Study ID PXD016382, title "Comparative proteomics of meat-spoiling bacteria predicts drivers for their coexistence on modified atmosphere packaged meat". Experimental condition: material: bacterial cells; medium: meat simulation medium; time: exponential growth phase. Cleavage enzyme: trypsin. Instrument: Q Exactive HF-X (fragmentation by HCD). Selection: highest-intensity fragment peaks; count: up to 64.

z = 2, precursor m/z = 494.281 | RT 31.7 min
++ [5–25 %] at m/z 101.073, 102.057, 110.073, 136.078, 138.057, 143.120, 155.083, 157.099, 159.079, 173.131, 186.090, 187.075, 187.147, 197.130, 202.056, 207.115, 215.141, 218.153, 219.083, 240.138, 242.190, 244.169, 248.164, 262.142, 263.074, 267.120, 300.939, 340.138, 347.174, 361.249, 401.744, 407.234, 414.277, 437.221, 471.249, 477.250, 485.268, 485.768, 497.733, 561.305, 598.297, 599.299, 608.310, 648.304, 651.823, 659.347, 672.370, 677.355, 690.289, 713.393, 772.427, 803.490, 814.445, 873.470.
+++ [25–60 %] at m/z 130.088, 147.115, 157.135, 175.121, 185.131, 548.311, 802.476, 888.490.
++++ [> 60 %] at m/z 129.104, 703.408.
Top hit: VGQGADVTIK, firm
PTMs: none; Elemental formula: C42H74N12O15; Monoisotopic mass: 986.5397 Da; Share of listed intensity explained: 33%; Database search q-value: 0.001; Precursor neutral mass: 986.547 Da; Stretches of unproven order: G4-V7, T8-I9
Fragment assignments:
y1+ 147.12
y3+ 361.25
y7+ 703.41
y9+ 888.49
b2+ 157.10
y1-NH3+ 130.09
y2-H2O+ 242.19
y8-NH3+ 814.45
y8-H2O++ 407.23
a2+ 129.10
precursor-NH3++ 485.77
immonium Q 101.07